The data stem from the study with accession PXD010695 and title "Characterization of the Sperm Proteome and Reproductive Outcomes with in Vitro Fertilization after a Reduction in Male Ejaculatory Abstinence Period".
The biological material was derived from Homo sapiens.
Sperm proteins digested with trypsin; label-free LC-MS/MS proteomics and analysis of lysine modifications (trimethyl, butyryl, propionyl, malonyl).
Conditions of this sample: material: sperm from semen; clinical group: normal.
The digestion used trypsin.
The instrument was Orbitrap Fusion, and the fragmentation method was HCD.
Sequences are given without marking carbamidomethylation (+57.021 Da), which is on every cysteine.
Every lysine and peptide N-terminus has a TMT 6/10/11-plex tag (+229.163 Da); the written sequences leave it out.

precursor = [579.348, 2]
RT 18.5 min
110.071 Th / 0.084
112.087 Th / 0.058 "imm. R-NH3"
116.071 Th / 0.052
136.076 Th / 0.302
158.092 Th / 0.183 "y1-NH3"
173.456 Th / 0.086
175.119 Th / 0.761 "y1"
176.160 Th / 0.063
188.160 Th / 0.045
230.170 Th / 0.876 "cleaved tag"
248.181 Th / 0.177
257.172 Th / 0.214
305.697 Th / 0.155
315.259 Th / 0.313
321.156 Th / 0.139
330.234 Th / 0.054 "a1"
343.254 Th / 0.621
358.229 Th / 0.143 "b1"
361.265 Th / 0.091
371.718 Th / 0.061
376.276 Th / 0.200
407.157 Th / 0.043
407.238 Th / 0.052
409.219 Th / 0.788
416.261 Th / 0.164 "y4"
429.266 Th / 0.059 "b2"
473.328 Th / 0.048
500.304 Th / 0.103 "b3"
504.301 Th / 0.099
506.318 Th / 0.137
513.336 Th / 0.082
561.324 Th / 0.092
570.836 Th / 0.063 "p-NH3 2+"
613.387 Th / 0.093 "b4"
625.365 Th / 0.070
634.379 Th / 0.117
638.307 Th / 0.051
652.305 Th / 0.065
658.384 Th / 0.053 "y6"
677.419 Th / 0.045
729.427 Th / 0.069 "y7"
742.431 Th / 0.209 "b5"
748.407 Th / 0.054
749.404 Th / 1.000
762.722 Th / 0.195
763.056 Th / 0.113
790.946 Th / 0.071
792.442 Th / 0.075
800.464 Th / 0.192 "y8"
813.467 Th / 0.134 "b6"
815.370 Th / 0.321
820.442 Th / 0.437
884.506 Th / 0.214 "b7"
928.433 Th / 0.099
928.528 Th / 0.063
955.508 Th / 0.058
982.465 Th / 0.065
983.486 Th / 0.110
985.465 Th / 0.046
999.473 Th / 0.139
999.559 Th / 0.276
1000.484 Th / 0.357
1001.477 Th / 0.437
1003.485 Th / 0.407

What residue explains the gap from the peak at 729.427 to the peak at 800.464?
The step is 71.037; alanine (A) has residue mass 71.037 and matches it.

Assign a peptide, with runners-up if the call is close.
QAALEAAVR
Estimated probability: 0.99
Competing matches: -
Likely also present: IYQDAYR, charge 2, m/z 579.31; its peaks: y3 (409.219); b2 (506.318); b3 (634.379); y5 (652.305); b4 (749.404); y6 (815.370); b5 (820.442)